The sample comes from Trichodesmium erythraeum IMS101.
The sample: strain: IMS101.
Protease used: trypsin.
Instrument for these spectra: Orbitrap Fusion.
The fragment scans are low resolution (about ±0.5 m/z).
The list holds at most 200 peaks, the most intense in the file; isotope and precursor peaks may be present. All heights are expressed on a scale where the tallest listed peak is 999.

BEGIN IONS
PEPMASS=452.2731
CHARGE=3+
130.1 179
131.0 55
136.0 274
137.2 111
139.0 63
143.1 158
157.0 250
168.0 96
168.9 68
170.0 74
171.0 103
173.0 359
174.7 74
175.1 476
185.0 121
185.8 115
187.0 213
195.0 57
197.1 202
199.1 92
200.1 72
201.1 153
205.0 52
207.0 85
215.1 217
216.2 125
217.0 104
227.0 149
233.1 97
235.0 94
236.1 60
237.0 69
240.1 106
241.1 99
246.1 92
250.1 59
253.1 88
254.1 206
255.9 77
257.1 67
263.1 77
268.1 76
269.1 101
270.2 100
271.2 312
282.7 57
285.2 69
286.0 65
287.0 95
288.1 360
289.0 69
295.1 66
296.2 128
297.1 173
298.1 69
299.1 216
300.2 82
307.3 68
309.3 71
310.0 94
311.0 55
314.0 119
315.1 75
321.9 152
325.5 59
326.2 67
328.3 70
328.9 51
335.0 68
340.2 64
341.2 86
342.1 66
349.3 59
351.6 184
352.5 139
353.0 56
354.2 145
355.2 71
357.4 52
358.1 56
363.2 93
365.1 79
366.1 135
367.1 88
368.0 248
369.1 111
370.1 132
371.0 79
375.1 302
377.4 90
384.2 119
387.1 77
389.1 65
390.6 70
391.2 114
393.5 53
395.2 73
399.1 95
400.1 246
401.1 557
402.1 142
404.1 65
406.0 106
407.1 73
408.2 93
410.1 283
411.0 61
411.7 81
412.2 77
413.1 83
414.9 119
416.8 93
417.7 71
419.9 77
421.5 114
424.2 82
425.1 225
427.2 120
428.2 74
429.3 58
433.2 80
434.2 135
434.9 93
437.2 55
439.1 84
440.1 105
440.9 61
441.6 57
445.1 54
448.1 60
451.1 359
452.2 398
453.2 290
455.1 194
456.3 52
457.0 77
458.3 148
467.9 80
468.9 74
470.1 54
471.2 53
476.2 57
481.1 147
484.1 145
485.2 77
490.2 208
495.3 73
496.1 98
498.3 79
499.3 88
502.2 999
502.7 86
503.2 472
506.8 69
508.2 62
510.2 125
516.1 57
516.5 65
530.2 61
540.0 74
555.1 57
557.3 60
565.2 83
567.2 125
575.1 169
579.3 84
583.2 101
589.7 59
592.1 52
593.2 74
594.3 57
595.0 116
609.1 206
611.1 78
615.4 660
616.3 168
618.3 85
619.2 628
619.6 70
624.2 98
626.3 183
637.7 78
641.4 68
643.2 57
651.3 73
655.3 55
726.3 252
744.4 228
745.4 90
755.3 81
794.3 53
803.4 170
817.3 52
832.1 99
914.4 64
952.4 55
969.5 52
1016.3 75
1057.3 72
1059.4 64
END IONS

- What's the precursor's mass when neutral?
  By the relation M = (m/z − 1.00728) × 3, M is 1353.797 Da.

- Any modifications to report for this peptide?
  No, there is none to report.

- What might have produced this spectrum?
  ALQGAGLEITLIR
ID confidence: very strong
Could also be: none close

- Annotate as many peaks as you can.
  175.1: y1
288.1: y2
401.1: y3
502.2: y4
615.4: y5
744.4: y6
914.4: y8
185.0: b2
370.1: b4
498.3: b6
427.2: b9^2+
271.2: y2-NH3
384.2: y3-NH3
295.1: b3-H2O
424.2: b5-NH3
157.0: a2 or y1-H2O
402.1: y3 isotope
616.3: y5 isotope
745.4: y6 isotope

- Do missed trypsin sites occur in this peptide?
  None.